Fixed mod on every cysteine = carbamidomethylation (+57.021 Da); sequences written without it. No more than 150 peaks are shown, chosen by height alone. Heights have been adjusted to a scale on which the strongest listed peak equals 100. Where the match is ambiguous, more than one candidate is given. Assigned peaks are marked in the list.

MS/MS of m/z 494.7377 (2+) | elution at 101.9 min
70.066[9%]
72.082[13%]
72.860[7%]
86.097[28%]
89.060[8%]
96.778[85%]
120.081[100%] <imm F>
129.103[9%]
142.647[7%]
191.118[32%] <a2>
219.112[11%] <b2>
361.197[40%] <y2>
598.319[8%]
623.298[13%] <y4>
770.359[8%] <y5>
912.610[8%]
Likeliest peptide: FAFFDWR
Reliability: very high
Modified residues: none
Chemical formula: C51H61N11O10
Backbone bonds with an ion: 3 of 6
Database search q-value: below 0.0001
Organism: Bacillus subtilis
Residues the ladder does not order: F1-A2, F4-D5, W6-R7

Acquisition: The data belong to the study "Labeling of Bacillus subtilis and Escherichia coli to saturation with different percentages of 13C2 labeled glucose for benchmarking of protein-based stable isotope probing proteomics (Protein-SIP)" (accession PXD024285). The study covers Escherichia coli and Bacillus subtilis subsp. subtilis 6051-HGW. Enzymatic digestion was performed using trypsin. Acquisition details: instrument Q Exactive Plus, fragmentation HCD.